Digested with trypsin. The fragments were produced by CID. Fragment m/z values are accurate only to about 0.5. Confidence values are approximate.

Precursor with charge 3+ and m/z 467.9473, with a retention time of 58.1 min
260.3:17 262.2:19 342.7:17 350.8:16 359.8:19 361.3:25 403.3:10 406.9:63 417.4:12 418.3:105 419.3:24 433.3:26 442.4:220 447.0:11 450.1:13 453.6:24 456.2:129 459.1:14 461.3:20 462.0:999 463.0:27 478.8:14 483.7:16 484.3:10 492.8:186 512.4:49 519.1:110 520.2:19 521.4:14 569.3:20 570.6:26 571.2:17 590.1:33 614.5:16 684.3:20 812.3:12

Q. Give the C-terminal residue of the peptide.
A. R = arginine.

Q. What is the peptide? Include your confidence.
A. (+229.16)-ILLDQATGVSR
ID confidence: 0.99

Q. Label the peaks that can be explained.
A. 361.3 y3, 418.3 y4, 519.1 y5, 590.1 y6, 456.2 b2, 569.3 b3, 406.9 b5++, 442.4 b6++, 492.8 b7++, 433.3 b6-H2O++, 512.4 b8-H2O++, 462.0 p-H2O+++, 419.3 y4 13C, 520.2 y5 13C